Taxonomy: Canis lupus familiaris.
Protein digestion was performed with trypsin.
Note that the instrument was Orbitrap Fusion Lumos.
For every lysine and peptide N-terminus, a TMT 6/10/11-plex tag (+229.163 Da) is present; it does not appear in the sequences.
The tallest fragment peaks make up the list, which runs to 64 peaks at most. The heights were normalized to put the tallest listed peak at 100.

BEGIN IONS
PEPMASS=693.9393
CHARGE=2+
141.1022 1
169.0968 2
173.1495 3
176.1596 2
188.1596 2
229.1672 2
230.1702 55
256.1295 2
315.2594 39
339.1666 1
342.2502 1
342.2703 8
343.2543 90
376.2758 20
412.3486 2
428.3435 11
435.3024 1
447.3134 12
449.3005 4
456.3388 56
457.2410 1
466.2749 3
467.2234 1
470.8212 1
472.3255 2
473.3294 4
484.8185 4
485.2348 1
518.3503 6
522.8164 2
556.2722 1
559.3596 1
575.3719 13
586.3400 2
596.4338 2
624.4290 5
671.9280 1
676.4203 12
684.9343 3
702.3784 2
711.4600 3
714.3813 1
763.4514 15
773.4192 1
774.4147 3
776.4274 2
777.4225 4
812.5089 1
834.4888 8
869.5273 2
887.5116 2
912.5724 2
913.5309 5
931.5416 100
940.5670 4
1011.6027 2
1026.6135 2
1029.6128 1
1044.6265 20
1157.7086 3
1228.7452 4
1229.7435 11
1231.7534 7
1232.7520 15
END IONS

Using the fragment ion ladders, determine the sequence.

The precursor sits at m/z 693.9393 with charge 2+, so the neutral mass is 1385.864 Da.

We read the y series from the C-terminus, starting from water plus a proton (19.018):
y1 376.2758: +357.2580 = K(+229.16)
y2 447.3134: +71.0376 = A
y3 518.3503: +71.0369 = A
y4 575.3719: +57.0216 = G
y5 676.4203: +101.0484 = T
y6 763.4514: +87.0311 = S
y7 834.4888: +71.0374 = A
y8 931.5416: +97.0528 = P
y9 1044.6265: +113.0849 = L/I
MH+ minus the last y ion: 342.24 = L/I with the terminal +229.16

b ladder as read from the N-terminus, with a proton (1.007) as the base:
b1 343.2543: +342.2470 = L/I with the terminal +229.16
b2 456.3388: +113.0845 = L/I
b4 624.4290: +168.0902 = possibly A + P
b5 711.4600: +87.0310 = S
b6 812.5089: +101.0489 = T
b7 869.5273: +57.0184 = G
b8 940.5670: +71.0397 = A
b9 1011.6027: +71.0357 = A
What is left from the last b ion to MH+ less water: 357.26 = K(+229.16)

The match is the peptide IIPASTGAAK. Its calculated mass is 1385.865 Da. The ladders do not distinguish L from I.

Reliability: high, 99%
Fragment assignments: {"141.1022": "int(PA-28)", "169.0968": "int(PA)", "230.1702": "tag ion", "256.1295": "int(PAS)", "315.2594": "a1", "343.2543": "b1", "376.2758": "y1", "428.3435": "a2", "447.3134": "y2", "456.3388": "b2", "466.2749": "y8^2", "485.2348": "int(PASTGA)", "518.3503": "y3", "522.8164": "y9^2", "575.3719": "y4", "596.4338": "a4", "624.4290": "b4", "676.4203": "y5", "684.9343": "prec-18^2", "711.4600": "b5", "763.4514": "y6", "812.5089": "b6", "834.4888": "y7", "869.5273": "b7", "912.5724": "a8", "913.5309": "y8-18", "931.5416": "y8", "940.5670": "b8", "1011.6027": "b9", "1026.6135": "y9-18", "1044.6265": "y9"}